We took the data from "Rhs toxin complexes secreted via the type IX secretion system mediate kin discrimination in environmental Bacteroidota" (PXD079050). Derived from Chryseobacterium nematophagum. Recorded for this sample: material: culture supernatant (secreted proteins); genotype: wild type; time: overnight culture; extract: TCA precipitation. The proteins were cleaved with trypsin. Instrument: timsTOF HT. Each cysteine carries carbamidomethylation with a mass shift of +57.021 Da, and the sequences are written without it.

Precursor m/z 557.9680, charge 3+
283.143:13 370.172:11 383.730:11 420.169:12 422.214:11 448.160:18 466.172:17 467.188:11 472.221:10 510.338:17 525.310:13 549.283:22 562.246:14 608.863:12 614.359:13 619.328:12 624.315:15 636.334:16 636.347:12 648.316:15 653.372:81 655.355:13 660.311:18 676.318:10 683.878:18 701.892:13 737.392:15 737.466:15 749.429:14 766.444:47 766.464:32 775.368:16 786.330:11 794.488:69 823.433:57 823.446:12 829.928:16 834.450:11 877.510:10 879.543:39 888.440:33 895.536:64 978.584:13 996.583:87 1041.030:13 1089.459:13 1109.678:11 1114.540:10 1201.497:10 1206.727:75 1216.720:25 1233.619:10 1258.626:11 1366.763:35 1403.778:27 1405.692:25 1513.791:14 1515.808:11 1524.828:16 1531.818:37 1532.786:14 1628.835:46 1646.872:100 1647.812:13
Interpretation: FGTCPITTGNLHILK (firm)
Modifications: only the fixed ones
Elemental formula: C75H122N20O21S
Monoisotopic mass: 1670.8814 Da
Precursor neutral mass: 1670.882 Da
Order not shown by the fragments: G2-T3, N10-L11, H12-K15
Ions assigned:
283.143 13 unassigned
370.172 11 unassigned
383.730 11 unassigned
420.169 12 unassigned
422.214 11 internal-GNLH
448.160 18 b(4)-H2O
466.172 17 b(4)
467.188 11 unassigned
472.221 10 internal-TCPI
510.338 17 y(4)
525.310 13 unassigned
549.283 22 unassigned
562.246 14 unassigned
608.863 12 unassigned
614.359 13 unassigned
619.328 12 unassigned
624.315 15 unassigned
636.334 16 unassigned
636.347 12 unassigned
648.316 15 a(6)
653.372 81 unassigned
655.355 13 unassigned
660.311 18 unassigned
676.318 10 b(6)
683.878 18 y(12)++
701.892 13 unassigned
737.392 15 unassigned
737.466 15 y(6)
749.429 14 unassigned
766.444 47 unassigned
766.464 32 unassigned
775.368 16 unassigned
786.330 11 unassigned
794.488 69 y(7)
823.433 57 unassigned
823.446 12 unassigned
829.928 16 unassigned
834.450 11 unassigned
877.510 10 y(8)-H2O
879.543 39 unassigned
888.440 33 unassigned
895.536 64 y(8)
978.584 13 y(9)-H2O
996.583 87 y(9)
1041.030 13 unassigned
1089.459 13 unassigned
1109.678 11 y(10)
1114.540 10 unassigned
1201.497 10 unassigned
1206.727 75 y(11)
1216.720 25 unassigned
1233.619 10 unassigned
1258.626 11 unassigned
1366.763 35 y(12)
1403.778 27 unassigned
1405.692 25 unassigned
1513.791 14 unassigned
1515.808 11 unassigned
1524.828 16 y(14)
1531.818 37 unassigned
1532.786 14 unassigned
1628.835 46 unassigned
1646.872 100 unassigned
1647.812 13 unassigned